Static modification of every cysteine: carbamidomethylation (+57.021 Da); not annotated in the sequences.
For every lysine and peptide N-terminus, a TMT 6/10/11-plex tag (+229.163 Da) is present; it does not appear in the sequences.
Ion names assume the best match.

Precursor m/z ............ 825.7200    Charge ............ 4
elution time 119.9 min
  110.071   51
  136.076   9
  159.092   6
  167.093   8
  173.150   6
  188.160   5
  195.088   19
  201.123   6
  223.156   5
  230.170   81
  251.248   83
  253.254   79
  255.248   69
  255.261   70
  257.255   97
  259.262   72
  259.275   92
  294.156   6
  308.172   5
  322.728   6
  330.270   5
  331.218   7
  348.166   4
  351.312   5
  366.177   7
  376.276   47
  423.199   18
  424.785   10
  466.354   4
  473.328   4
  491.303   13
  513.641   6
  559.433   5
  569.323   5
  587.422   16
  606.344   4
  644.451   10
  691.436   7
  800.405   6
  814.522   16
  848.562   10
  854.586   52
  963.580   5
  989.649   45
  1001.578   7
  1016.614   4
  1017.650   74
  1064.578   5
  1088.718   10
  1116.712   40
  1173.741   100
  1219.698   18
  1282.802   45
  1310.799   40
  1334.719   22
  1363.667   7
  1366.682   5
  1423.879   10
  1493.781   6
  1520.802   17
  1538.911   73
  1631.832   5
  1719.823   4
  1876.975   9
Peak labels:
ion	m/z
imm(H)	110.071
imm(Y)	136.076
imm(W)	159.092
internal GH-CO	167.093
internal GH	195.088
cleaved tag	230.170
internal VGH	294.156
internal GHL	308.172
b2²⁺	322.728
internal HLD	366.177
y1	376.276
internal GHLD	423.199
y3²⁺	424.785
y2	491.303
b10³⁺	513.641
a1	559.433
b1	587.422
b2	644.451
y3	848.562
b4	854.586
y4	963.580
a5	989.649
y5-H2O	1016.614
b5	1017.650
a6	1088.718
b6	1116.712
b7	1173.741
y7	1219.698
a8	1282.802
b8	1310.799
y8	1334.719
b9	1423.879
y9	1520.802
b10	1538.911
y10-NH3	1631.832
y12	1876.975
Best match: KGPIYVGHLDIQWDANADKDK - 0.99
Molecular formula: C139[13C]16H243N33[15N]4O41; Mass error: +0.7 ppm; Share of listed intensity explained: 57%; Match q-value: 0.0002; Precursor neutral mass: 3298.851 Da

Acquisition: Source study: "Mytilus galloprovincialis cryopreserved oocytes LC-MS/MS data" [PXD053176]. The sample was prepared from Mytilus galloprovincialis. Sample conditions: material: oocytes; multiplexed conditions: seawater control, DMSO 1.5 M, ethylene glycol 1.5 M, each cryoprotectant with flash freezing or monitored slow freezing; fraction: 6. Digestion enzyme: trypsin. Data acquired on LTQ Orbitrap Elite.